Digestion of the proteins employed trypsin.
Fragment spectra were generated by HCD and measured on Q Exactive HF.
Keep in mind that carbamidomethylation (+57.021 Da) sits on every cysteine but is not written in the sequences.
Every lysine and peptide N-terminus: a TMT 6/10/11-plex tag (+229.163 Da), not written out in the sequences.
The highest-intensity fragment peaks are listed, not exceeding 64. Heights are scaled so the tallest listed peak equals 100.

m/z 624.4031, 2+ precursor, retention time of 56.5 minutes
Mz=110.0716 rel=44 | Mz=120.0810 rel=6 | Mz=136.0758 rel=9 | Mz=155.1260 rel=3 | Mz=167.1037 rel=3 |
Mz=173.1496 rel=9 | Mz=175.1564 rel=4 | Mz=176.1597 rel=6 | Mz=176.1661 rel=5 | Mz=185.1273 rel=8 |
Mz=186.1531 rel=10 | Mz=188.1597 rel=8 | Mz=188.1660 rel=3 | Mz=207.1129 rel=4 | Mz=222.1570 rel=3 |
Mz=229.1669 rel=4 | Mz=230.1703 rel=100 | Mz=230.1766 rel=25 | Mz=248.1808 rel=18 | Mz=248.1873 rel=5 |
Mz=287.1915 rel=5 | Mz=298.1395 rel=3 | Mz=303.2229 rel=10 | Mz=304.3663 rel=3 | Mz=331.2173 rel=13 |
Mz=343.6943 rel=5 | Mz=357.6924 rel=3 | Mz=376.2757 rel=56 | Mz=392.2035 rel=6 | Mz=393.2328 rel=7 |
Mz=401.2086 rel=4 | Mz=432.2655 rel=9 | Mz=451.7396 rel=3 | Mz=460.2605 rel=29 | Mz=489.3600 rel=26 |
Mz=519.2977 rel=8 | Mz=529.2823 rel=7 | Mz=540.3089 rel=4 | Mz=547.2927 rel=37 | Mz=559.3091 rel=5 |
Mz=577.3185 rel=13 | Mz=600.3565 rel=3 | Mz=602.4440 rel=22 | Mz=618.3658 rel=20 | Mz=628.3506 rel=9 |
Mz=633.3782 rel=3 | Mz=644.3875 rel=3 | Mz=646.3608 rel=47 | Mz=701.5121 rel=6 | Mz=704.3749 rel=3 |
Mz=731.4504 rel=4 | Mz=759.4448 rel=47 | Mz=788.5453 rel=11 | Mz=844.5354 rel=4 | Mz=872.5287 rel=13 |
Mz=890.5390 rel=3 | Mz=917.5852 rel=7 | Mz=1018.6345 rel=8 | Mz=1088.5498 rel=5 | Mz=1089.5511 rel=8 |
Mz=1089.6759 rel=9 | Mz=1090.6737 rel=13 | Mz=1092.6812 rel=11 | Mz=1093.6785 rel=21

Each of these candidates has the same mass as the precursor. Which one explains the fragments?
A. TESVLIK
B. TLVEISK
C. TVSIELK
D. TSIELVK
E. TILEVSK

It is A, TESVLIK. Counting the matched b and y ions gives 12 for A, 4 for B, 6 for C, 4 for D and 4 for E.

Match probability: 0.99
What each peak is: [(230.1703, "whole tag"), (303.2229, "a1"), (331.2173, "b1"), (376.2757, "y1"), (432.2655, "a2"), (460.2605, "b2"), (489.3600, "y2"), (519.2977, "a3"), (529.2823, "b3-H2O"), (547.2927, "b3"), (602.4440, "y3"), (618.3658, "a4"), (628.3506, "b4-H2O"), (646.3608, "b4"), (701.5121, "y4"), (731.4504, "a5"), (759.4448, "b5"), (788.5453, "y5"), (844.5354, "a6"), (872.5287, "b6"), (917.5852, "y6")]